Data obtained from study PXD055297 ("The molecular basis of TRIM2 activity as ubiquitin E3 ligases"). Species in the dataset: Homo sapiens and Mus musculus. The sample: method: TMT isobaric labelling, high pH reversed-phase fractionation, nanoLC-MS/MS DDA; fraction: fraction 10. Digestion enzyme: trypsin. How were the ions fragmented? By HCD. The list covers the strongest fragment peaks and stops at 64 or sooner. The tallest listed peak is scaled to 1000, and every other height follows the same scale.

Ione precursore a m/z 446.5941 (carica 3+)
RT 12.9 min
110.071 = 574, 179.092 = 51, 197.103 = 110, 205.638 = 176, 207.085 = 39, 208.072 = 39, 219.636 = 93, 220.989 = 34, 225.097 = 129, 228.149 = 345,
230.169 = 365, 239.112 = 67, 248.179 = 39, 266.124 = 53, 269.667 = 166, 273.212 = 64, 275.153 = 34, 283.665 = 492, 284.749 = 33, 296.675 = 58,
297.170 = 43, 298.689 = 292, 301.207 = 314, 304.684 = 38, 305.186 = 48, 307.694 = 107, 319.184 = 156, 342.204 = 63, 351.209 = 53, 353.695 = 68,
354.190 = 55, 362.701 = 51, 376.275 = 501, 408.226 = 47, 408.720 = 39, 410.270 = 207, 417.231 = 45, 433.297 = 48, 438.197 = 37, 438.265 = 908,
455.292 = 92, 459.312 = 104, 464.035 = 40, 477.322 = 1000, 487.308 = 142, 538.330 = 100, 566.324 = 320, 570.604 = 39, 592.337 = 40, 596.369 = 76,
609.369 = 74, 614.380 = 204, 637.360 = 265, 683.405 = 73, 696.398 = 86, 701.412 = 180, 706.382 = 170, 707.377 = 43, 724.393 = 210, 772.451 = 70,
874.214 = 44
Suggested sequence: (+229.16)-AHQASHTK(+229.16)
Assignment confidence: firm, 99%
Modified residues: a TMT 6/10/11-plex tag on the N-terminus and a TMT 6/10/11-plex tag on K8 | Molecular formula: C52[13C]8H98N16[15N]2O16 | Calculated monoisotopic mass: 1336.7617 Da | Precursor error: -0.9 ppm | Bonds covered: 7 of 7 | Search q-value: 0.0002 | Protein match: General transcription factor 3C polypeptide 1 (Gtf3c1, Q8K284) | Organism: Mus musculus | Precursor neutral mass: 1336.760 Da | Order not shown by the fragments: none
Annotated peaks: 376.275 (y1) | 477.322 (y2) | 614.380 (y3) | 307.694 (y3^2) | 701.412 (y4) | 351.209 (y4^2) | 772.451 (y5) | 301.207 (b1) | 438.265 (b2) | 219.636 (b2^2) | 566.324 (b3) | 283.665 (b3^2) | 637.360 (b4) | 319.184 (b4^2) | 724.393 (b5) | 362.701 (b5^2) | 459.312 (y2-H2O) | 596.369 (y3-H2O) | 298.689 (y3-H2O^2) | 683.405 (y4-H2O) | 342.204 (y4-H2O^2) | 275.153 (b3-NH3^2) | 706.382 (b5-H2O) | 353.695 (b5-H2O^2) | 354.190 (b5-NH3^2) | 273.212 (a1) | 410.270 (a2) | 538.330 (a3) | 609.369 (a4) | 696.398 (a5) | 197.103 (internal-SH-CO) | 225.097 (internal-SH) | 239.112 (internal-HT) | 266.124 (internal-HQ) | 110.071 (immonium H) | 230.169 (tag ion)